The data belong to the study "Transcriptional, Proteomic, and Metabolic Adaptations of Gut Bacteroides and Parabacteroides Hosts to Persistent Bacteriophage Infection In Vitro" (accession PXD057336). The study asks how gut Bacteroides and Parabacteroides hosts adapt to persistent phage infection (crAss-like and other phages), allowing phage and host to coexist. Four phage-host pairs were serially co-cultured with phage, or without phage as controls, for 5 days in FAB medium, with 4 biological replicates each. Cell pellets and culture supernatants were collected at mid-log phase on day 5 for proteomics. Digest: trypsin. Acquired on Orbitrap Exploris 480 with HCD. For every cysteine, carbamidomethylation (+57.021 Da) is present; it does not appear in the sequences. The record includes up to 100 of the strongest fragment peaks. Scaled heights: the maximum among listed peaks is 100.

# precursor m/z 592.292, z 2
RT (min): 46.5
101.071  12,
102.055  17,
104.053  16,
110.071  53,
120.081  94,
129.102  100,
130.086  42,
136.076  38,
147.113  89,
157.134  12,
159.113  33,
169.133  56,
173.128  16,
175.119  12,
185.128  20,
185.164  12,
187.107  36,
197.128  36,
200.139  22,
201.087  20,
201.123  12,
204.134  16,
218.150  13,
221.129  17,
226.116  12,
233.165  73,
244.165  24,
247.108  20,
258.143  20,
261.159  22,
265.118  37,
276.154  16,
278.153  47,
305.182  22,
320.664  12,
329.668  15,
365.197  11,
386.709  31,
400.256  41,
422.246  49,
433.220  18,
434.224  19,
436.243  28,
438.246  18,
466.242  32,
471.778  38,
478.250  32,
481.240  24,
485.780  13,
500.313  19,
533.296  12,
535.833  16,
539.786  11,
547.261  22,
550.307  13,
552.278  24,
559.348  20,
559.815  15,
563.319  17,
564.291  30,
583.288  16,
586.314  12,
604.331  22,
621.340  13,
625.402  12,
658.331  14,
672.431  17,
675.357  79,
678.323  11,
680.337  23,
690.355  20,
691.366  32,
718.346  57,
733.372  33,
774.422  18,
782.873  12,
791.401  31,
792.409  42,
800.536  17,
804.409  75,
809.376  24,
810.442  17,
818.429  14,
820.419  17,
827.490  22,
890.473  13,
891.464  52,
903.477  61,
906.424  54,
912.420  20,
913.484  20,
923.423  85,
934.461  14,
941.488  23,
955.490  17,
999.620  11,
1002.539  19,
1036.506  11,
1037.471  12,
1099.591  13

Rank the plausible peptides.
TGIGHPDIDMK
Match confidence: 90%
Close rivals: FLNEQAGGYGK (confidence 10%)

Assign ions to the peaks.
129.102 y1-H2O, 147.113 y1, 718.346 y6, 906.424 b9, 110.071 Imm-H, 278.153 y2, 130.086 y1-NH3, 466.242 b5, 791.401 b8, 244.165 a3, 912.420 y8, 438.246 a5, 104.053 Imm-M, 583.288 precursor-H2O(2+), 1037.471 b10, 678.323 b7
Apparently also in the isolation window: RFENKPVVAEAVESAK (3+), giving 218.150 y2, 305.182 y3, 433.220 b3, 434.224 y4, 533.296 y5, 547.261 b4, 604.331 y6, 675.357 b5, 733.372 y7, 804.409 y8, 903.477 y9, 1002.539 y10, 1099.591 y11